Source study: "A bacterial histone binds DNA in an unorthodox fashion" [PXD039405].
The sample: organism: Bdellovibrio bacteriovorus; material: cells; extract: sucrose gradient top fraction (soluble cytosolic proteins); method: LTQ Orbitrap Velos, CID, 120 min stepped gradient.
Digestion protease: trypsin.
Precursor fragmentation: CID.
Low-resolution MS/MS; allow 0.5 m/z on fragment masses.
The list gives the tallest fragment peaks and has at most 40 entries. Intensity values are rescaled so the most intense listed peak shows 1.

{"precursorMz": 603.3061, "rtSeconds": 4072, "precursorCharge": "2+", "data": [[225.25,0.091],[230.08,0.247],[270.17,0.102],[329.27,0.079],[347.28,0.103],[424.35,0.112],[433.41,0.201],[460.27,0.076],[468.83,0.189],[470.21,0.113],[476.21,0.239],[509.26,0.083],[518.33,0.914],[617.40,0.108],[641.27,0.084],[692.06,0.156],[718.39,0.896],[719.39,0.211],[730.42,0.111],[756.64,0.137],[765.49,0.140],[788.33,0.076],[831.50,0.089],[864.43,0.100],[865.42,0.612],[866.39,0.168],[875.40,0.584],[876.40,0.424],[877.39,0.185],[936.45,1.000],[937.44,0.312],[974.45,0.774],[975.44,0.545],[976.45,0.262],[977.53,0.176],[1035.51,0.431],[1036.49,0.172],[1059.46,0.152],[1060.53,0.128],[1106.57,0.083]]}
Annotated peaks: 347.28 [y3], 476.21 [y4], 718.39 [y6], 865.42 [y7], 433.41 [y7 2+], 936.45 [y8], 468.83 [y8 2+], 1035.51 [y9], 518.33 [y9 2+], 1106.57 [y10], 270.17 [b3], 730.42 [b7], 1059.46 [b10], 329.27 [y3-H2O], 424.35 [y7-H2O 2+], 509.26 [y9-H2O 2+], 470.21 [b5-H2O], 719.39 [y6 iso1], 866.39 [y7 iso1], 937.44 [y8 iso1], 1036.49 [y9 iso1], 1060.53 [b10 iso1]
Plausible peptides:
1. VAVAM[Oxidation]IEEAEK: firm
Calculated monoisotopic mass: 1204.6009 Da | Precursor mass error: -2.7 ppm | Explained intensity: 60% | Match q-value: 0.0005 | Residues whose order the peaks leave open: I6-E7, A9-E10